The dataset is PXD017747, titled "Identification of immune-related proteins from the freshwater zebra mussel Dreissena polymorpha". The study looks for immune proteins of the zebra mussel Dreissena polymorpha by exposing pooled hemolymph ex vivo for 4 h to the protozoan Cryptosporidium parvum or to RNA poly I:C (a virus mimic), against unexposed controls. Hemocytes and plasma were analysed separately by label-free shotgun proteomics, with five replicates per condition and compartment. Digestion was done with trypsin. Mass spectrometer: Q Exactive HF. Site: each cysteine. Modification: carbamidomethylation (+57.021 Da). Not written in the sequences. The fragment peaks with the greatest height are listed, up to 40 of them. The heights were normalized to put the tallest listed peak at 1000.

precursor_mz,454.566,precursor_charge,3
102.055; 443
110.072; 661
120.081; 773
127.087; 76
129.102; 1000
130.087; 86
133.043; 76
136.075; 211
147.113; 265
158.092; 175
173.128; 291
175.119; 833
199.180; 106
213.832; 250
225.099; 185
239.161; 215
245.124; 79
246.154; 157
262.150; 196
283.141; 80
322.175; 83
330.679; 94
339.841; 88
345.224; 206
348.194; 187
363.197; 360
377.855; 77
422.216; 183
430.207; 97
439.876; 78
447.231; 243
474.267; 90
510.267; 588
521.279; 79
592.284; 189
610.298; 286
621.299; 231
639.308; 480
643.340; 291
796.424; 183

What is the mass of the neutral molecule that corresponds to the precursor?
With 1.00728 as the proton mass, (m/z − 1.00728) × 3 = 1360.676 Da.

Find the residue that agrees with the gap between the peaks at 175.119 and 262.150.
They sit 87.031 apart, and that matches serine (S) (residue mass 87.032).

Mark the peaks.
175.119	y1 +R
262.150	y2 +S
363.197	y3 +T
510.267	y4 +F
639.308	y5 +E
610.298	b6
158.092	y1-NH3
245.124	y2-NH3
621.299	y5-H2O
592.284	b6-H2O
102.055	imm. E
110.072	imm. H
120.081	imm. F

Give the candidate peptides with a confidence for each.
* KAHDGTIEFTSR 99%

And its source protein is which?
non-specific serine/threonine protein kinase (DPMN_096915, A0A9D4LAT0), residues 228 to 239.

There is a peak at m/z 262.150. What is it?
The ion observed at m/z 262.150 is y2. It represents the last 2 residues (SR), charge 1+.

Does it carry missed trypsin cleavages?
The count is 1, after K1.

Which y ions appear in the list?
y1, y2, y3, y4 and y5.